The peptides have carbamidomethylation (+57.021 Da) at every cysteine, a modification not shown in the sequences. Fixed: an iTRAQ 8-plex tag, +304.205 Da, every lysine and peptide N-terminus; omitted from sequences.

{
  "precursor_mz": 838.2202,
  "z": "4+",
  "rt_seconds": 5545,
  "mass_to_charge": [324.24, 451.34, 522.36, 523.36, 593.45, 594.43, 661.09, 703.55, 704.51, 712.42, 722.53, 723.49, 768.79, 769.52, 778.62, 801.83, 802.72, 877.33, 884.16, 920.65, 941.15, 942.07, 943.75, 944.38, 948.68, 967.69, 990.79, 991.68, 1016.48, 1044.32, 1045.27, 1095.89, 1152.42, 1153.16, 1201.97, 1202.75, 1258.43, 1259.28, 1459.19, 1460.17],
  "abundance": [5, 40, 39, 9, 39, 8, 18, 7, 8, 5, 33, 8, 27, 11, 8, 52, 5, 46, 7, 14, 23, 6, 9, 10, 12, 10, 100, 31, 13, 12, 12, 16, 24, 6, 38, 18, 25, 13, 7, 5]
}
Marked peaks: 451.34 is y1+ +K, 522.36 is y2+ +A, 593.45 is y3+ +A, 722.53 is y4+ +E, 948.68 is y6+ +LI, 712.42 is b10++, 884.16 is b13++ +LET, 941.15 is b14++ +N, 990.79 is b15++ +V, 1095.89 is b17++ +PL, 1152.42 is b18++ +L, 1201.97 is b19++ +V, 1258.43 is b20++ +L, 704.51 is y4-H2O+, 523.36 is y2+ M+1, 723.49 is y4+ M+1
Likeliest peptide: AVM[Oxidation]DHISDSFLETNVPLLVLIEAAK
Reliability: 99%
Mods: oxidation on M3; Neutral mass: 3348.852 Da; Residues the ladder does not order: A1-F10, L11-T13, P16-L17

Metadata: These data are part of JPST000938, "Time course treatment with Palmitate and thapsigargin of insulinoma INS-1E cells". Sample organism: Rattus rattus. Recorded for this sample: material: INS-1E insulinoma cells; strain: INS-1E. Enzyme: trypsin. Which instrument and fragmentation? LTQ Orbitrap Velos and CID. Fragment masses are of low resolution, good to about 0.5 m/z.